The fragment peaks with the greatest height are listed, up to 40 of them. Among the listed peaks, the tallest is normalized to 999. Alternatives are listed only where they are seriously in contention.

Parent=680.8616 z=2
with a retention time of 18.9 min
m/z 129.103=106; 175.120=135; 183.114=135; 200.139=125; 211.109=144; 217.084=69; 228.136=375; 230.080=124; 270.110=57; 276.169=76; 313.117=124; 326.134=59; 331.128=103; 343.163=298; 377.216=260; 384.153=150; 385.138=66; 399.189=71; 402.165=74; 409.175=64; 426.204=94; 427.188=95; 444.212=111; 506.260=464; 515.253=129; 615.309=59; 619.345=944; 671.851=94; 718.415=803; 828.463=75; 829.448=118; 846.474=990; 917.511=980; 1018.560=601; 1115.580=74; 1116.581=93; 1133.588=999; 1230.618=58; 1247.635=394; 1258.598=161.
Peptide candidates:
1. INDTAQVLETTR (99%)
Chemical formula: C56H97N17O22; Theoretical neutral mass: 1359.6994 Da; Error: +6.8 ppm; Explained intensity: 91%; Protein match: Cobalamin biosynthesis protein CobW (C3Y92_08125, A0A4P6HJC7); Location: 174-185; Order not fixed by the main ion series: none
Fragment ions: 175.120 (y1+), 200.139 (a2+), 211.109 (b2-NH3+), 217.084 (int DT), 228.136 (b2+), 230.080 (int ND), 276.169 (y2+), 313.117 (int NDT-H2O), 326.134 (b3-NH3+), 331.128 (int NDT), 343.163 (b3+), 377.216 (y3+), 402.165 (int NDTA), 426.204 (b4-H2O+), 427.188 (b4-NH3+), 444.212 (b4+), 506.260 (y4+), 515.253 (b5+), 615.309 (y11-H2O++), 619.345 (y5+), 671.851 (p-H2O++), 718.415 (y6+), 828.463 (y7-H2O+), 829.448 (y7-NH3+), 846.474 (y7+), 917.511 (y8+), 1018.560 (y9+), 1115.580 (y10-H2O+), 1116.581 (y10-H2O+ M+1), 1133.588 (y10+), 1247.635 (y11+)

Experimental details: The sample: material: cells; genotype: wild type; treatment: electron donor: ethanol; dose: 20 mM; medium: sulfate basal medium with cobalt and vitamin B12; time: mid-exponential phase. The digesting enzyme was trypsin. Recorded with HCD fragmentation (instrument: Orbitrap Exploris 480).